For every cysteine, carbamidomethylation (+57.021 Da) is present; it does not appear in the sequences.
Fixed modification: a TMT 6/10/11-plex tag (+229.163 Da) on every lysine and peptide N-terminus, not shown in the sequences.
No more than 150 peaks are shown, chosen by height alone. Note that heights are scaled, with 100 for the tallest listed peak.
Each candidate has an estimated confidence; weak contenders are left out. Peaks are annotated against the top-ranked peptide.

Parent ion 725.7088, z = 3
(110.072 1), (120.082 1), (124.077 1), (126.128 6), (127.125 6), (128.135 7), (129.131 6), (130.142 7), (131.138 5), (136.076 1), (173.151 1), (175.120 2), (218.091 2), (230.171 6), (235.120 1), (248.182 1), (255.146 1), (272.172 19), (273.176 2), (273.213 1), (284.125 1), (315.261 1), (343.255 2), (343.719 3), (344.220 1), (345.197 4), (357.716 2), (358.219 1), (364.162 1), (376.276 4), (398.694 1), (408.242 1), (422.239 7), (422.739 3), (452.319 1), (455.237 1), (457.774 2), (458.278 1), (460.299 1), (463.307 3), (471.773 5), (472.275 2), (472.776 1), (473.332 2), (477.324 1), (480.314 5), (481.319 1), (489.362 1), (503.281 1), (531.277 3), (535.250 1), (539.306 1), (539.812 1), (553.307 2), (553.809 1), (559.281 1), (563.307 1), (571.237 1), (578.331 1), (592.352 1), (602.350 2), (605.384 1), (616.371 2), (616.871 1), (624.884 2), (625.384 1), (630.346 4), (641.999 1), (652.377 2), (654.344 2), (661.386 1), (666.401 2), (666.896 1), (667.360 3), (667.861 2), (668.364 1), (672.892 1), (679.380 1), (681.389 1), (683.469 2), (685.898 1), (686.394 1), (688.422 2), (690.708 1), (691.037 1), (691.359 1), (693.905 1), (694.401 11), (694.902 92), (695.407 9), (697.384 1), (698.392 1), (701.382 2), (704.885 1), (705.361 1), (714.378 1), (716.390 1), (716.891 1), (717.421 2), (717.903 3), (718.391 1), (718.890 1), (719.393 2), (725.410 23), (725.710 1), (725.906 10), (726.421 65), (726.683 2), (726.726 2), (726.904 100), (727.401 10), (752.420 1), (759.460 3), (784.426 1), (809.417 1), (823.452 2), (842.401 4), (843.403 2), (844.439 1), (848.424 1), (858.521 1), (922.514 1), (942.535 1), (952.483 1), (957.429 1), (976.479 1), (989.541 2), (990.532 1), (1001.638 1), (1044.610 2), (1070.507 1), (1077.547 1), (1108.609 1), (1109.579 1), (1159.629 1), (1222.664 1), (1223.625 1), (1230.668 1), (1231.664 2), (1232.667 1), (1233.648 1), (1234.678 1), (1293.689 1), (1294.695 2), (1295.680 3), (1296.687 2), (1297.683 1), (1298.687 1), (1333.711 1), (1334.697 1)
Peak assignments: 175.120 y1+ +R, 272.172 y2+ +P, 559.281 y5+ +ATD, 842.401 y8+ +PAD, 957.429 y9+ +D, 1070.507 y10+ +L, 343.255 b1+ +L, 480.314 b2+ +H, 357.716 b4++ +PH, 422.239 b5++ +E, 942.535 b6+ +V, 471.773 b6++, 553.307 b7++ +Y, 1333.711 b9+ +LD, 667.360 b9++, 844.439 b13++, 952.483 b15++ +TD, 255.146 y2-NH3+, 315.261 a1+, 452.319 a2+, 725.710 prec+++, 284.125 DPA internal, 364.162 PHE internal, 571.237 PADATD internal, 110.072 Imm-H, 136.076 Imm-Y, 230.171 intact tag, 126.128 reporter ion, 127.125 reporter ion, 128.135 reporter ion, 129.131 reporter ion, 130.142 reporter ion, 131.138 reporter ion, 273.176 y2+ isotope, 358.219 b4++ isotope, 422.739 b5++ isotope, 472.275 b6++ isotope, 472.776 b6++ 2nd isotope, 481.319 b2+ isotope, 553.809 b7++ isotope, 667.861 b9++ isotope, 668.364 b9++ 2nd isotope, 843.403 y8+ isotope
Peptide call: LHPHEVYLDPADATDPR
Match confidence: 99%
Chemical formula: C94[13C]4H148N25[15N]O30
Cleavages seen: 12 of 16
Precursor neutral mass: 2174.105 Da
Stretches of unproven order: P3-H4, P10-D12, T14-D15

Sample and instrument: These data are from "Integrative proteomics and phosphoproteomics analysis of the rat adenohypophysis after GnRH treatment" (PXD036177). Species: Rattus norvegicus. Sample details: material: adenohypophysis; multiplexed conditions: negative control and GnRH (gonadorelin) treated. Proteins were digested with trypsin. Measured on Q Exactive HF (HCD).